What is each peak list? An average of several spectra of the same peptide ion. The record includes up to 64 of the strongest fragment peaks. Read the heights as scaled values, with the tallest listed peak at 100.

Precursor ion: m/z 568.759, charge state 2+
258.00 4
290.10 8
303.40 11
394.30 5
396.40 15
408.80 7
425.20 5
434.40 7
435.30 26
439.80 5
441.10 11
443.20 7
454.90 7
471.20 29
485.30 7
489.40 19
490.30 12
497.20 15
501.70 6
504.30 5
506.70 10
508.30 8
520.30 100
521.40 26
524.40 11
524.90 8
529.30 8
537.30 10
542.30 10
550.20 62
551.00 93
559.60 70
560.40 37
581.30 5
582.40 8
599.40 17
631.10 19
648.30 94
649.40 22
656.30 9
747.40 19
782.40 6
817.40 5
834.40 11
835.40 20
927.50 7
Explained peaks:
mz,ion
471.20,b6-H2O
489.40,b6
520.30,y4
521.40,y4 13C
524.40,y10-H2O^2
559.60,precursor-H2O^2
599.40,b7-H2O
648.30,y5
649.40,y5 13C
656.30,b8-H2O
747.40,y6
834.40,y7 or b9
Candidate sequences:
  ASGSSVQGC(+57.02)QR (high)
PTMs: carbamidomethylation on C9 | Protein match: Nuclear import protein mog1 (mog1, O75002) | Order not shown by the fragments: A1-S5, G8-R11

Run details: The sample under study is from Schizosaccharomyces pombe. The method of fragmentation was CID. Low-resolution MS/MS; allow 0.5 m/z on fragment masses.